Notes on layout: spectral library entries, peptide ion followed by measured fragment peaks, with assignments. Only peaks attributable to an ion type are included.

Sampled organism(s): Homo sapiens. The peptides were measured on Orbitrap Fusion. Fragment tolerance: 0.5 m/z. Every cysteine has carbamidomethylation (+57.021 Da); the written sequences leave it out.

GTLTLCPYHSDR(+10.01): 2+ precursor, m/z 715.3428
	mz 131.11, ab 0.076, annotation a2
	mz 159.05, ab 0.080, annotation b2
	mz 185.08, ab 0.223, annotation y1
	mz 254.14, ab 0.222, annotation b3-H2O
	mz 272.07, ab 0.067, annotation b3
	mz 283.11, ab 0.058, annotation y2-NH3
	mz 345.08, ab 0.048, annotation a4
	mz 355.20, ab 0.262, annotation b4-H2O
	mz 356.10, ab 0.040, annotation b4-H2O isotope
	mz 373.20, ab 0.182, annotation b4
	mz 387.17, ab 0.117, annotation y3
	mz 392.88, ab 0.090, annotation y6++
	mz 468.24, ab 0.098, annotation b5-H2O
	mz 472.68, ab 0.205, annotation y7++
	mz 486.23, ab 0.044, annotation b5
	mz 506.19, ab 0.055, annotation y4-H2O
	mz 524.15, ab 0.115, annotation y4
	mz 687.33, ab 0.107, annotation y5
	mz 766.31, ab 0.078, annotation y6-H2O
	mz 784.31, ab 1.000, annotation y6
	mz 785.26, ab 0.315, annotation y6 isotope
	mz 926.33, ab 0.084, annotation y7-H2O
	mz 944.33, ab 0.710, annotation y7
	mz 945.26, ab 0.322, annotation y7 isotope
	mz 1057.43, ab 0.432, annotation y8
	mz 1058.37, ab 0.290, annotation y8 isotope
	mz 1158.44, ab 0.307, annotation y9
	mz 1159.40, ab 0.198, annotation y9 isotope
	mz 1271.53, ab 0.054, annotation y10
Reliability: very strong